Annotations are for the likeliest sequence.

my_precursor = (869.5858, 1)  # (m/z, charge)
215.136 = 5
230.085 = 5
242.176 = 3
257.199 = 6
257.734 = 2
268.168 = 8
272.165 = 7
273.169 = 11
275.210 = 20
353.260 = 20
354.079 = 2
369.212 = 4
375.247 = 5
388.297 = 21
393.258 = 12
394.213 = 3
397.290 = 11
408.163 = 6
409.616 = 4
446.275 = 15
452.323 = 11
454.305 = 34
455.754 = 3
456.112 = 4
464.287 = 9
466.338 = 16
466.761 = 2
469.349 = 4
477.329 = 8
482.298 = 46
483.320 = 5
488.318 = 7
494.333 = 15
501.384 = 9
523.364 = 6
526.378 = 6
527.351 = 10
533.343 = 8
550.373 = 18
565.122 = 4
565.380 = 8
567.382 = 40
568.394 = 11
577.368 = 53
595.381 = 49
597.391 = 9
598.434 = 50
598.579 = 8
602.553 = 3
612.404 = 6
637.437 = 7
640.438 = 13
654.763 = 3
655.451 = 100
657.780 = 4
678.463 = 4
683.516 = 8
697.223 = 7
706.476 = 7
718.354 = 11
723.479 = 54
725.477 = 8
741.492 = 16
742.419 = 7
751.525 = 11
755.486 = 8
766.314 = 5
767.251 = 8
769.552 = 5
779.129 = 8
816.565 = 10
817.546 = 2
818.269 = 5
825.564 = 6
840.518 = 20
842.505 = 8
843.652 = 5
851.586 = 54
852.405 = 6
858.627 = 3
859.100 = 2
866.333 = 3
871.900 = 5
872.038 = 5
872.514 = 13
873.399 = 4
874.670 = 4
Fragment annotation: y2 275.210, y3 388.297, y4 501.384, y5 598.434, y6 655.451, b2 215.136, b3 272.165, b4 369.212, b5 482.298, b6 595.381, b7 723.479, y2-H2O 257.199, y7-NH3 751.525, b5-H2O 464.287, b6-H2O 577.368, b7-NH3 706.476, a5 454.305, a6 567.382, parent-H2O 851.586, int LGP 268.168, int PILK 452.323, a6 isotope 568.394
Sequence: TLGPILKK - 0.99
Elemental formula: C41H76N10O10
Mass error: +4.5 ppm
Matched intensity: 56%
Bonds covered: 6 of 7
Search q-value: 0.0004
From protein: Interferon-related developmental regulator 1 (IFRD1, O00458)
Measured neutral mass: 868.579 Da

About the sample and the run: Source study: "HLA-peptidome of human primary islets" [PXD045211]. The analysed material came from Homo sapiens. Sample conditions: material: pancreatic islets; clinical group: non-diabetic donor; treatment: none (untreated); extract: HLA class I-bound peptides (W6/32 immunoprecipitation). Protease: none. Measured on timsTOF SCP.